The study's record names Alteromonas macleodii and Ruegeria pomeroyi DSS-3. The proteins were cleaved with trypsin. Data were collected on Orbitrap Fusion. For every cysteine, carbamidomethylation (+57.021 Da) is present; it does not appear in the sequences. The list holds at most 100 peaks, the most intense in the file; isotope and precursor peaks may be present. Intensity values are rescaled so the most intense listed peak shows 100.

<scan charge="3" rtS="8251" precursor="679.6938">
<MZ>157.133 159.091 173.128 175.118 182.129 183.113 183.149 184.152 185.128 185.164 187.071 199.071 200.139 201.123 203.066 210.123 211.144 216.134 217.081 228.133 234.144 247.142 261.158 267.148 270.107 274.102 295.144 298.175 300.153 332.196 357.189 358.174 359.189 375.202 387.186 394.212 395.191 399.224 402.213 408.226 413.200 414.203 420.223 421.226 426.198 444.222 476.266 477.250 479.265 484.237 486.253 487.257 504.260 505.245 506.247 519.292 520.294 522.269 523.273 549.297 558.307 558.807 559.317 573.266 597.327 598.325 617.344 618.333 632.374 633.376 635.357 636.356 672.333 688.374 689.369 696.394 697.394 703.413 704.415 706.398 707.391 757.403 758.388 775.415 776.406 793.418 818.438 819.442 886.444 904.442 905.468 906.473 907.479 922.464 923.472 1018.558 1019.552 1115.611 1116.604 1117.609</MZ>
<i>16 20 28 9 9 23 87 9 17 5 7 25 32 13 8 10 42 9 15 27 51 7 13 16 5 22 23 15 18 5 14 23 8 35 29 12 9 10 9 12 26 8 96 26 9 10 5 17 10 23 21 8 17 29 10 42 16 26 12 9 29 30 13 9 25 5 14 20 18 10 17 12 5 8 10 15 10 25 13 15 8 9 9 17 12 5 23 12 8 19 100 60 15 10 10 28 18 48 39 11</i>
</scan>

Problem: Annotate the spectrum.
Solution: [(234.144, "y2"), (420.223, "y3"), (519.292, "y4"), (632.374, "y5"), (703.413, "y6"), (818.438, "y7"), (905.468, "y8"), (1018.558, "y9"), (1115.611, "y10"), (558.307, "y10^2+"), (228.133, "b2"), (375.202, "b3"), (522.269, "b4"), (635.357, "b5"), (793.418, "b7"), (922.464, "b8"), (216.134, "y2-18"), (402.213, "y3-18"), (549.297, "y10-18^2+"), (210.123, "b2-18"), (357.189, "b3-18"), (358.174, "b3-17"), (504.260, "b4-18"), (505.245, "b4-17"), (617.344, "b5-18"), (618.333, "b5-17"), (688.374, "b6-18"), (689.369, "b6-17"), (775.415, "b7-18"), (200.139, "a2"), (157.133, "int(LA-28)"), (173.128, "int(LS-28)"), (183.113, "int(LS-18)"), (183.149, "int(PL-28)"), (185.128, "int(LA)"), (187.071, "int(DA)"), (199.071, "int(SE-18)"), (201.123, "int(LS)"), (203.066, "int(SD)"), (211.144, "int(PL)"), (217.081, "int(SE)"), (247.142, "int(VF)"), (261.158, "int(FL)"), (267.148, "int(FF-28)"), (274.102, "int(SDA)"), (295.144, "int(FF)"), (298.175, "int(PLS)"), (300.153, "int(DAL)"), (332.196, "int(FLA)"), (387.186, "int(LSDA)"), (394.212, "int(VFF)"), (399.224, "int(DALV)"), (408.226, "int(FFL)"), (413.200, "int(PLSD)"), (479.265, "int(FFLA)"), (484.237, "int(PLSDA)"), (159.091, "imm. W"), (184.152, "int(PL-28) 13C"), (414.203, "int(PLSD) 13C"), (421.226, "y3 13C"), (506.247, "b4-17 13C"), (520.294, "y4 13C"), (523.273, "b4 13C"), (558.807, "y10^2+ 13C"), (633.376, "y5 13C"), (636.356, "b5 13C"), (704.415, "y6 13C"), (819.442, "y7 13C"), (906.473, "y8 13C"), (907.479, "y8 13C2"), (923.472, "b8 13C"), (1019.552, "y9 13C")]

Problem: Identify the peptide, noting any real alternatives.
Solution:
1) QVFFLASEPLSDALVWSK	near certain

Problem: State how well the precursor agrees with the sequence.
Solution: The computed m/z is 679.6946; the error is therefore -1.1 ppm.

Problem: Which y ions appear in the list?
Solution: y2, y3, y4, y5, y6, y7, y8, y9 and y10.